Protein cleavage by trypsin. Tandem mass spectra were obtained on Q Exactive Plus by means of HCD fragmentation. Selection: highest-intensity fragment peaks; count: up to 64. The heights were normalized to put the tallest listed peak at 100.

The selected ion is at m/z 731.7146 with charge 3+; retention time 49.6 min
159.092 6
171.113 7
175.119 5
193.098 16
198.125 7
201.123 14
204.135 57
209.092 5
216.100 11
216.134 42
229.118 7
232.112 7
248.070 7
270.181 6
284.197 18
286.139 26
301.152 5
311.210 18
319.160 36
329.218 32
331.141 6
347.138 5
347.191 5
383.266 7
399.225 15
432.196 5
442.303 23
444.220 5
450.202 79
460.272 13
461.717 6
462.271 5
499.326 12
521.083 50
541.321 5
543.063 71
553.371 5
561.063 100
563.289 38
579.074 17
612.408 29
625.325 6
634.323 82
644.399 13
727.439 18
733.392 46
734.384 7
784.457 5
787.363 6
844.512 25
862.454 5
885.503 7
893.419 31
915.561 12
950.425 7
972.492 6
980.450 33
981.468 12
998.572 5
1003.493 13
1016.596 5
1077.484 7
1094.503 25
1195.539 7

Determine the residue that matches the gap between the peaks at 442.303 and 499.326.
It works out to 57.023, which fits glycine (G) (residue mass 57.021).

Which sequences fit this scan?
SKIIGIDLGTTNSC(cam)VAIMDGK - high

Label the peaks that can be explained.
171.113 -> int(IG), 198.125 -> b(2)-H2O, 201.123 -> int(ID-CO), 204.135 -> y(2), 216.100 -> int(TN), 216.134 -> b(2), 229.118 -> int(ID), 248.070 -> int(SC(cam)), 284.197 -> int(IIG), 286.139 -> int(GID), 301.152 -> y(3)-H2O, 311.210 -> b(3)-H2O, 319.160 -> y(3), 329.218 -> b(3), 331.141 -> int(C(cam)VA), 347.138 -> int(SC(cam)V), 399.225 -> int(IGID), 432.196 -> y(4)-H2O, 442.303 -> b(4), 450.202 -> y(4), 499.326 -> b(5), 541.321 -> b(11)-H2O++, 563.289 -> y(5), 612.408 -> b(6), 634.323 -> y(6), 727.439 -> b(7), 733.392 -> y(7), 893.419 -> y(8), 980.450 -> y(9), 998.572 -> b(10), 1077.484 -> y(10)-NH3, 1094.503 -> y(10), 1195.539 -> y(11)
Looks chimeric with: SEKAAGADGYLNTATVIAIAEK/3 at m/z 731.72, with 347.191 -> y(3), 644.399 -> y(6), 787.363 -> b(9), 844.512 -> y(8), 950.425 -> b(10), 1016.596 -> y(10)